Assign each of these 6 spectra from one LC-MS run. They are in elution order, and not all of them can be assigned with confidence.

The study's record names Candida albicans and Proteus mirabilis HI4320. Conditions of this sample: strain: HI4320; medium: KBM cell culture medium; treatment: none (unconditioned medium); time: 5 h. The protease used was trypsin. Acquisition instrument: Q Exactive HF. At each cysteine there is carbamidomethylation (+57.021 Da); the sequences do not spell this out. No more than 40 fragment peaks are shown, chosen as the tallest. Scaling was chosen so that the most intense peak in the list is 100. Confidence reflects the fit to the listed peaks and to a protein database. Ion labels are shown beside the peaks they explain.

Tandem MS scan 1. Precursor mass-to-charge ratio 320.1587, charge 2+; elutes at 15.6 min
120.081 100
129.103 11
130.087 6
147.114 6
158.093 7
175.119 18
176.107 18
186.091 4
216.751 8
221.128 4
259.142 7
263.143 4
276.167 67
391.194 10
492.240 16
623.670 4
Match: none found

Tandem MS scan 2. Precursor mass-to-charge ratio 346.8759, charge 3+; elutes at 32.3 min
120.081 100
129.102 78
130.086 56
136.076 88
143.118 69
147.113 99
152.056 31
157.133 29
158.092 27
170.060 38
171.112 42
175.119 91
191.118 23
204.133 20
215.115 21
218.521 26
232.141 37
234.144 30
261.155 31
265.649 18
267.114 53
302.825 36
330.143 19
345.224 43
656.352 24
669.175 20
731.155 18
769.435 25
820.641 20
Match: no confident match

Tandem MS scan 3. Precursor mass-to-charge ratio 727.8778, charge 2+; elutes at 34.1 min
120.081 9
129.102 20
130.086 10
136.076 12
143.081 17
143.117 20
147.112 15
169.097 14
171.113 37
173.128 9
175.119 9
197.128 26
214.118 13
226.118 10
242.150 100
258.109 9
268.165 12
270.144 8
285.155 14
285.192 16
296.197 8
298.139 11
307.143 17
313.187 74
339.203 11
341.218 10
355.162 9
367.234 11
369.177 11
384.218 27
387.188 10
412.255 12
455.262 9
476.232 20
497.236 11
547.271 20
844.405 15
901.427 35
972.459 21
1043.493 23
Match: no reliable match

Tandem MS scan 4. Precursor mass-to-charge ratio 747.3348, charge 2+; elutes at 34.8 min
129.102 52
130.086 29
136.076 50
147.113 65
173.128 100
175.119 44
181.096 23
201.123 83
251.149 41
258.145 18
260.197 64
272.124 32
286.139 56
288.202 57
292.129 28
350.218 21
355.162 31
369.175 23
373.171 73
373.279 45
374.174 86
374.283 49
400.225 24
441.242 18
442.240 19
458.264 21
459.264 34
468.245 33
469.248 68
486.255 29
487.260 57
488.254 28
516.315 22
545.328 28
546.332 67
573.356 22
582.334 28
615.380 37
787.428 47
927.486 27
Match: unknown

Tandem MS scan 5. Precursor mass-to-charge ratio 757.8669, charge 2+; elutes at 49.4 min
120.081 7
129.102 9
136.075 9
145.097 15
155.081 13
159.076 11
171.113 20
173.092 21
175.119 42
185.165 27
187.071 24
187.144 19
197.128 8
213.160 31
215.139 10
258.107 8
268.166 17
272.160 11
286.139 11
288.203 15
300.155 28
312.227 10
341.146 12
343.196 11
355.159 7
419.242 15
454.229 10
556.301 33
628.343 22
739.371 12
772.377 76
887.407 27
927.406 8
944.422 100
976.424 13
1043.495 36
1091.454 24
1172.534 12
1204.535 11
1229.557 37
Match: no confident match

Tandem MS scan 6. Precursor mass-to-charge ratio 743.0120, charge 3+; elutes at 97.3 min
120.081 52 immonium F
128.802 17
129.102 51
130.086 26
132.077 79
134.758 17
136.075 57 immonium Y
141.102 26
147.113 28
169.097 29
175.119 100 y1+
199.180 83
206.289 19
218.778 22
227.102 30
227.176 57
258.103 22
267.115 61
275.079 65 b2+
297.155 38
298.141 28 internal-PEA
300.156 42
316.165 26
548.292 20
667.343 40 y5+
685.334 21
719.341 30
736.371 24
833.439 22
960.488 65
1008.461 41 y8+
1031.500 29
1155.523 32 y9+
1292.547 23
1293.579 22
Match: NCLPEAIHHFPEDYITDR, 90%